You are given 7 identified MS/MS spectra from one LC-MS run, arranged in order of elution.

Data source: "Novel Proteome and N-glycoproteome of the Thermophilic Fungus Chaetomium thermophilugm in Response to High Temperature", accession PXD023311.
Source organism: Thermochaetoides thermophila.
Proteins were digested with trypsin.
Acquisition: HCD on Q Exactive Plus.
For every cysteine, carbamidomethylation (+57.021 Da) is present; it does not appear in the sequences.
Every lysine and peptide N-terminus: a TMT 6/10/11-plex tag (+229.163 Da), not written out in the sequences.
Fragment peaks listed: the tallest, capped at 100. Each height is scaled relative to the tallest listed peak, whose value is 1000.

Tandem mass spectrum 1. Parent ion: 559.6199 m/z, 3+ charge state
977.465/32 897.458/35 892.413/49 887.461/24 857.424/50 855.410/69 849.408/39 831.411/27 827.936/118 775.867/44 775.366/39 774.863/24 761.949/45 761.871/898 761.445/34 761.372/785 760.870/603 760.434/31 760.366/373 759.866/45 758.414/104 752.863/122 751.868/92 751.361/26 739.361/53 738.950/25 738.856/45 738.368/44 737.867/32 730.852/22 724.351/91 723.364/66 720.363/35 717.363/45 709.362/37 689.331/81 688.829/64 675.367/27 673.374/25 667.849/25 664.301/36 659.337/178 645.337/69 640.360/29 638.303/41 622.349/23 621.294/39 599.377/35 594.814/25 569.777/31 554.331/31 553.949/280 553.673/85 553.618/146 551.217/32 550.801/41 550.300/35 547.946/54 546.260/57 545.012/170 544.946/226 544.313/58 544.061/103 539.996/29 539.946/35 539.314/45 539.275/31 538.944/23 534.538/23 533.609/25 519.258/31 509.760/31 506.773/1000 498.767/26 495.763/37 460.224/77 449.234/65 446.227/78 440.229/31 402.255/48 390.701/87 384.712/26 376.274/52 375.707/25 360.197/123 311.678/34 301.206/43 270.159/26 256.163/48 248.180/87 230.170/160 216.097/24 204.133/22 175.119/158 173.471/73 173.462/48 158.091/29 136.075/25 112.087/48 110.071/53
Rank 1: ATHTQEVLGEQGR and a sodium ion in place of a proton (+21.982 Da), position not fixed by the fragments
Assignment confidence: 90%
Assignments: imm H = 110.071; imm R-NH3 = 112.087; y1-NH3 = 158.091; y1 = 175.119; intact tag = 230.170; b3 2+ = 270.159; b1 = 301.206; b4-H2O 2+ = 311.678; y3 = 360.197; b5-H2O 2+ = 375.707; b5 2+ = 384.712; b2 = 402.255; b6 2+ = 460.224; b7 2+ = 509.760; y9 2+ = 519.258; b3 = 539.314; y5 = 546.260; prec-H2O 3+ = 553.618; prec-NH3 3+ = 553.949; y10 2+ = 569.777; b9 2+ = 594.814; b4-H2O = 622.349; y11 2+ = 638.303; b4 = 640.360; y6 = 659.337; y12 2+ = 688.829; y12 2+ isotope = 689.331; b11 2+ = 723.364; b12 2+ = 751.868; y7 = 758.414; y8-NH3 = 892.413

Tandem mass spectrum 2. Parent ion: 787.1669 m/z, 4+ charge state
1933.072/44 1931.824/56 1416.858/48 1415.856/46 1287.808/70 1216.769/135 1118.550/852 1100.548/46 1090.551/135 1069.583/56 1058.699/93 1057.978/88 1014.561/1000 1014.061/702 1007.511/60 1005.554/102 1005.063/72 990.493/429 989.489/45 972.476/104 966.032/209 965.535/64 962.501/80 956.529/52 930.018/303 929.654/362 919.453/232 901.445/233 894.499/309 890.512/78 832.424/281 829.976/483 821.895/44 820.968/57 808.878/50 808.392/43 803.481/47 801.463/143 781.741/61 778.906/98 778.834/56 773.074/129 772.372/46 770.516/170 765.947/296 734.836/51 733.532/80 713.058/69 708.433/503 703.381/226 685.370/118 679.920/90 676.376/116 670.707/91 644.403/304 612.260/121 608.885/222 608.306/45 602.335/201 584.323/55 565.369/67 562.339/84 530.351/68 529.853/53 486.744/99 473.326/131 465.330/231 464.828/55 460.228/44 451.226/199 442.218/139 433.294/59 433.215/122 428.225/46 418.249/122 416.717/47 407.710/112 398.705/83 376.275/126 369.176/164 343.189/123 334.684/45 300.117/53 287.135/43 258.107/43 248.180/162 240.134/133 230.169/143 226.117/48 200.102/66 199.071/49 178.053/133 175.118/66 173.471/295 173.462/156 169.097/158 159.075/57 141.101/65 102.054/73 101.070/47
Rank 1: TSPSTESAQPAAEGADGAASAEPVKK picked at isotope +1
Assignment confidence: 99%
Assignments: imm Q = 101.070; imm E = 102.054; internal PA-CO = 141.101; internal SA = 159.075; internal PA = 169.097; internal AQ = 200.102; internal QP = 226.117; intact tag = 230.169; internal PAA = 240.134; internal AEG = 258.107; internal SAQ = 287.135; internal PAAE = 369.176; y1 = 376.275; b2 = 418.249; y4 2+ = 465.330; y5 2+ = 529.853; y5 2+ isotope = 530.351; y6 2+ = 565.369; b4-H2O = 584.323; b4 = 602.335; y7 2+ = 608.885; y8 2+ = 644.403; y17 3+ = 676.376; y9 2+ = 679.920; b5-H2O = 685.370; b5 = 703.381; y10 2+ = 708.433; y2 = 733.532; y11 2+ = 765.947; y12 2+ = 801.463; y13-H2O 2+ = 820.968; y13 2+ = 829.976; b6 = 832.424; y14 2+ = 894.499; b7-H2O = 901.445; b7 = 919.453; y4 = 929.654; y15 2+ = 930.018; y16-H2O 2+ = 956.529; a8 = 962.501; y16 2+ = 965.535; y16 2+ isotope = 966.032; b8-H2O = 972.476; b8 = 990.493; y17-H2O 2+ = 1005.063; y17-NH3 2+ = 1005.554; y17 2+ = 1014.061; y17 2+ isotope = 1014.561; y5 = 1058.699; y18-NH3 2+ = 1069.583; a9 = 1090.551; b9-H2O = 1100.548; b9 = 1118.550; y7 = 1216.769; y8 = 1287.808; y10 = 1415.856; y10 isotope = 1416.858

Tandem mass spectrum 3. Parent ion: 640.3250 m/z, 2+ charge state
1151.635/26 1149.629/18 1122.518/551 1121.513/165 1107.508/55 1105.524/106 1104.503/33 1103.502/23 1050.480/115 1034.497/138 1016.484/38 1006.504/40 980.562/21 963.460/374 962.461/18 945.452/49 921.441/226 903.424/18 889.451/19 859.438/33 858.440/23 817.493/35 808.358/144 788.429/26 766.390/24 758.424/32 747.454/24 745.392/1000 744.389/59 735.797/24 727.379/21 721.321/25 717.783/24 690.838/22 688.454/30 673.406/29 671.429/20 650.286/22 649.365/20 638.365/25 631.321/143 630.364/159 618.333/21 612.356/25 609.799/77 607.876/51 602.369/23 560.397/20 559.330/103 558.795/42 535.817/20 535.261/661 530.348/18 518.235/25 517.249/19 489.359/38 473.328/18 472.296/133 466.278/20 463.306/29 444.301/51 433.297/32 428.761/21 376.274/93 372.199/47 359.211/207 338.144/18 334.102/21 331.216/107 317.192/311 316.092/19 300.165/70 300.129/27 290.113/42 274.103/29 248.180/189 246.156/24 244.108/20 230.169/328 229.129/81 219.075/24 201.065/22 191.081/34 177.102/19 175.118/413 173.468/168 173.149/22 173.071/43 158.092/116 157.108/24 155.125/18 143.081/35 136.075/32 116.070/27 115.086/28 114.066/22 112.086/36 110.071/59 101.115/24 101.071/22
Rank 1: ELSADW[Dioxidation]AAR
Assignment confidence: 90%
Assignments: imm R-NH3 = 112.086; internal AA-CO = 115.086; internal AA = 143.081; y1-H2O = 157.108; y1-NH3 = 158.092; y1 = 175.118; y2-NH3 = 229.129; intact tag = 230.169; y2 = 246.156; internal SAD = 274.103; internal W[Dioxidation]A = 290.113; y3-NH3 = 300.165; y3 = 317.192; a1 = 331.216; internal DW[Dioxidation] = 334.102; b1 = 359.211; a2 = 444.301; b2 = 472.296; y4-H2O = 517.249; y4-NH3 = 518.235; y4 = 535.261; b3 = 559.330; a4 = 602.369; b4-H2O = 612.356; b4 = 630.364; prec-H2O 2+ = 631.321; y5 = 650.286; y6 = 721.321; b5-H2O = 727.379; b5 = 745.392; y7 = 808.358; y8-H2O = 903.424; y8 = 921.441; b6-H2O = 945.452; b6 = 963.460; a7 = 1006.504; b7-H2O = 1016.484; b7 = 1034.497; b8 = 1105.524

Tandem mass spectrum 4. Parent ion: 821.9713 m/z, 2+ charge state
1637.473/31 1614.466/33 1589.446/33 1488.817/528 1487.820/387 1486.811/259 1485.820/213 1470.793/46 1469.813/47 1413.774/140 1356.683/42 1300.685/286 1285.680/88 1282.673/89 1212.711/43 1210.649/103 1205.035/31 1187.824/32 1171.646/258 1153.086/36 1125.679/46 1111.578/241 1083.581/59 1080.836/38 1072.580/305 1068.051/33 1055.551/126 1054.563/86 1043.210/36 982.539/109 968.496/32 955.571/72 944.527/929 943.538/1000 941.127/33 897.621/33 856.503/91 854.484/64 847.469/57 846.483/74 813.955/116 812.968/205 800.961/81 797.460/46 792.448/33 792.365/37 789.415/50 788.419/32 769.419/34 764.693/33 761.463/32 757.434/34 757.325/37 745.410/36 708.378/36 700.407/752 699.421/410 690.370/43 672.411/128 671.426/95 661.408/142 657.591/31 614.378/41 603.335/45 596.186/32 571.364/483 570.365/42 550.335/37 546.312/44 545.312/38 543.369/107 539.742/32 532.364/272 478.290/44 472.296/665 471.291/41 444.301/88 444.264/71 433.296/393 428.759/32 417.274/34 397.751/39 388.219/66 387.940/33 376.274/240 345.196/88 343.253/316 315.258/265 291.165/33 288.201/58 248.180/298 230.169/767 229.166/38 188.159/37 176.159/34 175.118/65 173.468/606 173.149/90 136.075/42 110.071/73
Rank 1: IEVQ[Deamidated]PGQEVGK
Assignment confidence: 90%
Assignments: intact tag = 230.169; a1 = 315.258; b1 = 343.253; y1 = 376.274; y2 = 433.296; a2 = 444.301; b2 = 472.296; y3 = 532.364; a3 = 543.369; b3 = 571.364; y4 = 661.408; a4 = 672.411; b4 = 700.407; b5 = 797.460; prec-H2O 2+ = 812.968; y6 = 846.483; b6 = 854.484; y7 = 943.538; b7 = 982.539; y8-H2O = 1054.563; y8-NH3 = 1055.551; y8 = 1072.580; a8 = 1083.581; b8 = 1111.578; y9 = 1171.646; b9 = 1210.649; y10-H2O = 1282.673; y10 = 1300.685

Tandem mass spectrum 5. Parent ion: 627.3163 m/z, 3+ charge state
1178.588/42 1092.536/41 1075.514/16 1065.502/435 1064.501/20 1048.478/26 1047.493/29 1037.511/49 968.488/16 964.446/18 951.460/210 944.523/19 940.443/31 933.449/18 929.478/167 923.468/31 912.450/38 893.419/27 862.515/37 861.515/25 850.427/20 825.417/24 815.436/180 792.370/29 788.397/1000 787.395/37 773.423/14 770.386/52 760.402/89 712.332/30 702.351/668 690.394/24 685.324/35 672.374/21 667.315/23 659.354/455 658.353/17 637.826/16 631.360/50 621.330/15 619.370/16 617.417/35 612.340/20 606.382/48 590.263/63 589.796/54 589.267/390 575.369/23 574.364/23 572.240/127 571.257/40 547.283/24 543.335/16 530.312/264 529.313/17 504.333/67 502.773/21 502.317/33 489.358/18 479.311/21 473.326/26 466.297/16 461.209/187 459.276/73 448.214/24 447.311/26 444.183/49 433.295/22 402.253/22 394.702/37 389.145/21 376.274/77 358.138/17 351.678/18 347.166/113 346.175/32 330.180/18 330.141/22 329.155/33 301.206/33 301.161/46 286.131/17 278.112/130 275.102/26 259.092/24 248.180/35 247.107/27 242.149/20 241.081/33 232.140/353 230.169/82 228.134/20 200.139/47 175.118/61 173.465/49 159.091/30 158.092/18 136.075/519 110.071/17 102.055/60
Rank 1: ATGAEEYNILQNN[Deamidated]GR
Assignment confidence: 99%
Assignments: imm E = 102.055; imm Y = 136.075; y1-NH3 = 158.092; y1 = 175.118; internal NI-CO = 200.139; internal NI = 228.134; intact tag = 230.169; y2 = 232.140; internal EE-H2O = 241.081; internal LQ = 242.149; internal EE = 259.092; internal YN = 278.112; b1 = 301.206; y3-H2O = 329.155; y3-NH3 = 330.141; y3 = 347.166; y6 2+ = 351.678; b2 = 402.253; y4-NH3 = 444.183; b3 = 459.276; y4 = 461.209; a4 = 502.317; b4 = 530.312; y5-NH3 = 572.240; y5 = 589.267; a5 = 631.360; b5 = 659.354; y6-NH3 = 685.324; y6 = 702.351; a6 = 760.402; b6-H2O = 770.386; b6 = 788.397; y7 = 815.436; y8-NH3 = 912.450; a7 = 923.468; y8 = 929.478; b7-H2O = 933.449; b7 = 951.460; a8 = 1037.511; b8-H2O = 1047.493; b8-NH3 = 1048.478; b8 = 1065.502; y9-NH3 = 1075.514; y9 = 1092.536; b9 = 1178.588

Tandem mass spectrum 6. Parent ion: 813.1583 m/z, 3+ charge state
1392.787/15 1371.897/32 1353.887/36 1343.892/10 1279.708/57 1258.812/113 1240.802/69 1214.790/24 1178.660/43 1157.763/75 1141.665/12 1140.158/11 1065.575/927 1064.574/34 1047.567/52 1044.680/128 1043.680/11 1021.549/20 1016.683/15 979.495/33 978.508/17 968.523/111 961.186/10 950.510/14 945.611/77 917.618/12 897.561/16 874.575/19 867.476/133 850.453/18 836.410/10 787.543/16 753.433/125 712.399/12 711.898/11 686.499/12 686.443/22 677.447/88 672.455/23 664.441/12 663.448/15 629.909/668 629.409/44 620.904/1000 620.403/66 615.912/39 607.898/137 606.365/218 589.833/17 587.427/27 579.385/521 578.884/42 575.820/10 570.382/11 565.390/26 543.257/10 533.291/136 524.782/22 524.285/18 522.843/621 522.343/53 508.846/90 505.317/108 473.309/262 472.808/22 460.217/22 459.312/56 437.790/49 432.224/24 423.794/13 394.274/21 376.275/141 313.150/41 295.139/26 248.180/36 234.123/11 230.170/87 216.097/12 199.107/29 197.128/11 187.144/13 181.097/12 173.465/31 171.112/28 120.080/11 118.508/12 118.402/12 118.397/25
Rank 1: KVTSAVITIPTNFTEK picked at isotope +1
Assignment confidence: 99%
Assignments: imm F = 120.080; internal AV = 171.112; internal PT-H2O = 181.097; internal PT = 199.107; internal TN = 216.097; intact tag = 230.170; internal PTN-H2O = 295.139; internal PTN = 313.150; y1 = 376.275; b3 2+ = 394.274; b4 2+ = 437.790; internal PTNF = 460.217; b5 2+ = 473.309; y2 = 505.317; b6 2+ = 522.843; y7-H2O 2+ = 524.285; y7-NH3 2+ = 524.782; y7 2+ = 533.291; b7-H2O 2+ = 570.382; b7 2+ = 579.385; b1 = 587.427; y8 2+ = 589.833; y3 = 606.365; b8-H2O 2+ = 620.904; b8 2+ = 629.909; b9-H2O 2+ = 677.447; b2 = 686.499; y4 = 753.433; b3 = 787.543; y5-NH3 = 850.453; y5 = 867.476; b4 = 874.575; a5 = 917.618; b5 = 945.611; y6-H2O = 950.510; y6 = 968.523; a6 = 1016.683; b6 = 1044.680; y7-H2O = 1047.567; y7 = 1065.575; b7 = 1157.763; y8 = 1178.660; b8-H2O = 1240.802; b8 = 1258.812; y9 = 1279.708; a9 = 1343.892; b9-H2O = 1353.887; b9 = 1371.897; y10 = 1392.787

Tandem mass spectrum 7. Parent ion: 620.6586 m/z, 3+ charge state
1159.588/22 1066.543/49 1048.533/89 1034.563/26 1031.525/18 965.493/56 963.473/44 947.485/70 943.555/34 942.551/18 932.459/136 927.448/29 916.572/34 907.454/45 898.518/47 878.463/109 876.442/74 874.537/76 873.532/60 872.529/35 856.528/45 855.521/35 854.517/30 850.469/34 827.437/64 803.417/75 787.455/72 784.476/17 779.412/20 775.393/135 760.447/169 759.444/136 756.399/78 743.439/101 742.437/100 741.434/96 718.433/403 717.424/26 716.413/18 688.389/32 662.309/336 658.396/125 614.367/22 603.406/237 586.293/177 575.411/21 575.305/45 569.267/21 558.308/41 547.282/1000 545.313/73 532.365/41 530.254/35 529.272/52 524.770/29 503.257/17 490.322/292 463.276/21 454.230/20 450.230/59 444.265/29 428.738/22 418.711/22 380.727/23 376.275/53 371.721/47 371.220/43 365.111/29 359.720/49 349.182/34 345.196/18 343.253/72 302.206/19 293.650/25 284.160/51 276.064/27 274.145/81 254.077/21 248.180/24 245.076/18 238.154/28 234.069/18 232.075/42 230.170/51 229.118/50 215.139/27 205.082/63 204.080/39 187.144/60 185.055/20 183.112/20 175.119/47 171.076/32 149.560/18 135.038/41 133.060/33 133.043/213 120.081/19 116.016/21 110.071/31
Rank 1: MVDLDEVAGIPANER picked at isotope +2
Assignment confidence: 90%
Assignments: y1 = 175.119; intact tag = 230.170; y5 2+ = 293.650; y5-NH3 = 569.267; b3 = 575.305; y5 = 586.293; b4 = 688.389; y7 = 756.399; b5 = 803.417; y8 = 827.437; b6 = 932.459; b7 = 1031.525; b9 = 1159.588